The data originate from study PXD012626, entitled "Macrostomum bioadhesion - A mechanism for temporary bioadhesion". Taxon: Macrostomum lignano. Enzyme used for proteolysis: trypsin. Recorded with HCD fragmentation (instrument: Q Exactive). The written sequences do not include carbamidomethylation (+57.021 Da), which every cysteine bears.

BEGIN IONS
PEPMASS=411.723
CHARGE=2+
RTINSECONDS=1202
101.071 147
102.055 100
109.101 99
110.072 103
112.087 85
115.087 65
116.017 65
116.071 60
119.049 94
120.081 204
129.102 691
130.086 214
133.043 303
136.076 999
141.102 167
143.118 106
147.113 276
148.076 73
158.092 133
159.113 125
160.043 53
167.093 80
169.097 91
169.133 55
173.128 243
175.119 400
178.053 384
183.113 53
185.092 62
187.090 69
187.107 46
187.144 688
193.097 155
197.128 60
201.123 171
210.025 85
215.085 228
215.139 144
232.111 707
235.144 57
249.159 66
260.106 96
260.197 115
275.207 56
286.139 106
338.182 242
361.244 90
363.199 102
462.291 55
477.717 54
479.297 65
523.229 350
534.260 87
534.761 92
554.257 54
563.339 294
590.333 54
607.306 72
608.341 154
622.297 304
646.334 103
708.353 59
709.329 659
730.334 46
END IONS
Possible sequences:
1. CVTTTLK, 99%
Modifications: only the fixed ones
Formula: C34H63N9O12S
Share of listed intensity explained: 25%
Bond coverage: 5 of 6
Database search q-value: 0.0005
From protein: GON domain-containing protein (A0A1I8G1P9)
Protein's organism: Macrostomum lignano
Matched peaks:
a2	232.111
y1-H2O	129.102
a1	133.043
y5	563.339
y1	147.113
y1-NH3	130.086
y2	260.197
b2	260.106
y3	361.244
y4	462.291